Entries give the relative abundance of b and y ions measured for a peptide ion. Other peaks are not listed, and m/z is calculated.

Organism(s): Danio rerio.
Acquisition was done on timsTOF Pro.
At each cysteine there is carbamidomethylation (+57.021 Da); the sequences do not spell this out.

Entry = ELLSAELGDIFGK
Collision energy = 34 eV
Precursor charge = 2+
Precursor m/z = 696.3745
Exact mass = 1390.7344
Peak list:
243.134 | 7 b2
351.203 | 74 y3
356.218 | 16 b3
443.250 | 14 b4
464.287 | 24 y4
514.287 | 6 b5
579.314 | 45 y5
636.335 | 100 y6
643.330 | 6 b6
749.419 | 65 y7
756.414 | 18 b7
878.462 | 10 y8
928.462 | 8 b9
949.499 | 42 y9
1036.531 | 18 y10
1149.615 | 19 y11

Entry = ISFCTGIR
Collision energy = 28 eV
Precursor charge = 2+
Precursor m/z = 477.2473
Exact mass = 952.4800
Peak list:
345.224 | 78 y3
446.272 | 37 y4
606.303 | 71 y5
753.371 | 100 y6
840.403 | 52 y7

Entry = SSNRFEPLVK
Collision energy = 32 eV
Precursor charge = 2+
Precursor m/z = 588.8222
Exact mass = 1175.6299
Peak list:
246.181 | 55 y2
359.265 | 74 y3
445.215 | 43 b4
456.318 | 82 y4
592.284 | 10 b5
721.326 | 71 b6
732.429 | 11 y6
818.379 | 25 b7
888.530 | 10 y7
931.463 | 83 b8
1002.573 | 100 y8
1030.532 | 63 b9

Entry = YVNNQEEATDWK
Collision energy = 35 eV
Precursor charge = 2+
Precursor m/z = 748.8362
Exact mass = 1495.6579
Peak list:
263.139 | 60 b2
333.192 | 100 y2
377.182 | 46 b3
448.219 | 47 y3
491.225 | 46 b4
549.267 | 67 y4
619.283 | 35 b5
620.304 | 98 y5
748.326 | 31 b6
749.346 | 57 y6
877.369 | 17 b7
878.389 | 38 y7
948.406 | 15 b8
1006.448 | 26 y8
1049.453 | 11 b9
1120.491 | 26 y9
1164.480 | 12 b10
1234.533 | 30 y10

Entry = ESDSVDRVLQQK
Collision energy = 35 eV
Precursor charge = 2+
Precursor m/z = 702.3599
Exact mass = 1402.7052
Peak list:
275.171 | 40 y2
332.109 | 18 b3
403.230 | 47 y3
419.141 | 50 b4
516.314 | 51 y4
518.209 | 34 b5
615.382 | 56 y5
633.236 | 37 b6
771.484 | 54 y6
789.337 | 36 b7
886.510 | 35 y7
888.406 | 45 b8
985.579 | 17 y8
1001.490 | 100 b9
1072.611 | 6 y9
1129.548 | 38 b10
1187.638 | 7 y10
1257.607 | 14 b11

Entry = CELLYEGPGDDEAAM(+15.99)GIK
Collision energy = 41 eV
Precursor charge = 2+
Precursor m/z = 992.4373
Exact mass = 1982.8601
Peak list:
260.197 | 19 y2
290.081 | 55 b2
317.218 | 40 y3
403.165 | 89 b3
464.254 | 45 y4
516.249 | 100 b4
535.291 | 59 y5
606.328 | 25 y6
679.312 | 28 b5
735.371 | 45 y7
808.355 | 75 b6
850.398 | 28 y8
865.376 | 86 b7
1019.450 | 11 b9
1022.446 | 25 y10
1119.499 | 47 y11
1134.477 | 9 b10
1176.520 | 43 y12
1305.563 | 19 y13
1468.626 | 14 y14

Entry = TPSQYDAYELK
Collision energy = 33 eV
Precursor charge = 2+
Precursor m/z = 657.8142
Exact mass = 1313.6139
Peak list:
260.197 | 68 y2
286.140 | 38 b3
389.239 | 79 y3
414.198 | 85 b4
552.303 | 45 y4
577.262 | 53 b5
623.340 | 32 y5
692.289 | 27 b6
738.367 | 56 y6
763.326 | 39 b7
901.430 | 32 y7
926.389 | 64 b8
1029.489 | 100 y8
1055.432 | 14 b9
1116.521 | 14 y9

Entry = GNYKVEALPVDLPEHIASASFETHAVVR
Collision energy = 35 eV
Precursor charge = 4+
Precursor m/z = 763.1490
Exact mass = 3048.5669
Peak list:
274.187 | 25 y2
291.180 | 75 y5++
335.135 | 30 b3
341.703 | 94 y6++
373.256 | 56 y3
406.225 | 40 y7++
438.235 | 34 b8++
444.293 | 45 y4
463.230 | 71 b4
479.759 | 81 y8++
486.761 | 44 b9++
523.275 | 24 y9++
558.793 | 34 y10++
562.298 | 38 b5
581.352 | 48 y5
593.809 | 43 b11++
602.309 | 40 y11++
637.828 | 56 y12++
650.351 | 30 b12++
682.399 | 41 y6
691.341 | 10 b6
694.370 | 57 y13++
762.378 | 50 b7
762.900 | 25 y14++
763.398 | 100 b14++
811.442 | 19 y7
827.421 | 72 y15++
831.928 | 53 b15++
875.462 | 33 b8
875.947 | 97 y16++
888.470 | 40 b16++
923.989 | 72 b17++
932.489 | 19 y17++
958.510 | 10 y8
967.505 | 32 b18++
972.515 | 29 b9
990.003 | 11 y18++
1039.537 | 23 y19++
1045.542 | 10 y9
1046.539 | 32 b20++
1071.583 | 11 b10
1088.063 | 24 y20++
1184.595 | 20 b22++
1186.610 | 28 b11
1203.612 | 45 y11
1274.649 | 10 y12

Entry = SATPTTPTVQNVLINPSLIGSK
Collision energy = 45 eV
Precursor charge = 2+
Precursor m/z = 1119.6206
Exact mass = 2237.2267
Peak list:
234.145 | 66 y2
291.166 | 100 y3
357.177 | 73 b4
404.250 | 66 y4
458.225 | 53 b5
517.334 | 97 y5
559.272 | 93 b6
656.325 | 56 b7
701.419 | 39 y7
757.373 | 61 b8
815.462 | 85 y8
856.441 | 36 b9
984.500 | 88 b10
1041.630 | 17 y10
1140.699 | 29 y11
1197.611 | 32 b12
1254.742 | 51 y12
1382.800 | 19 y13
1679.969 | 17 y16

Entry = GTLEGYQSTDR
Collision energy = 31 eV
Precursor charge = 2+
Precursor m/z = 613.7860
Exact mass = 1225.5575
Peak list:
272.160 | 25 b3
391.194 | 58 y3
401.203 | 21 b4
478.226 | 73 y4
606.284 | 43 y5
621.288 | 40 b6
749.346 | 40 b7
769.348 | 9 y6
826.369 | 100 y7
937.426 | 9 b9
955.412 | 52 y8
1068.496 | 30 y9

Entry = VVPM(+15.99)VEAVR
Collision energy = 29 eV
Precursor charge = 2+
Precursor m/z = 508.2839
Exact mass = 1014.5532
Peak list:
345.224 | 65 y3
443.232 | 44 b4
474.267 | 79 y4
542.301 | 8 b5
573.336 | 86 y5
720.371 | 100 y6
817.424 | 73 y7

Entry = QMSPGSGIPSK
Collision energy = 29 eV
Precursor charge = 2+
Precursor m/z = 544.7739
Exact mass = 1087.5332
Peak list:
234.145 | 7 y2
260.106 | 25 b2
331.198 | 100 y3
347.138 | 25 b3
444.282 | 7 y4
501.303 | 18 y5
588.245 | 4 b6
588.335 | 24 y6
645.266 | 11 b7
645.357 | 70 y7
742.409 | 29 y8
758.350 | 15 b8
829.441 | 25 y9
942.435 | 11 b10
960.482 | 8 y10

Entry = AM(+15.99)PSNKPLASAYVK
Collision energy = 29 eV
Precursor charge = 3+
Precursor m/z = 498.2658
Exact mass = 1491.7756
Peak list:
219.080 | 11 b2
246.181 | 43 y2
316.133 | 16 b3
323.155 | 21 b6++
371.681 | 30 b7++
409.245 | 29 y3
424.747 | 43 y8++
428.223 | 9 b8++
480.282 | 30 y4
488.795 | 26 y9++
507.258 | 33 b10++
517.208 | 20 b5
545.816 | 31 y10++
567.314 | 65 y5
589.332 | 28 y11++
637.859 | 75 y12++
638.351 | 63 y6
751.435 | 28 y7
848.488 | 100 y8
855.439 | 24 b8
976.583 | 15 y9
1090.625 | 11 y10
1177.658 | 5 y11

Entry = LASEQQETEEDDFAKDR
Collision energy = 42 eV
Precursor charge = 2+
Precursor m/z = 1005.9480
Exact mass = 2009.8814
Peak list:
272.160 | 40 b3
290.146 | 100 y2
401.203 | 63 b4
418.241 | 69 y3
489.278 | 49 y4
529.262 | 75 b5
636.346 | 15 y5
657.320 | 24 b6
751.373 | 39 y6
786.363 | 13 b7
866.400 | 87 y7
887.411 | 97 b8
995.443 | 25 y8
1225.533 | 29 y10
1482.634 | 15 y12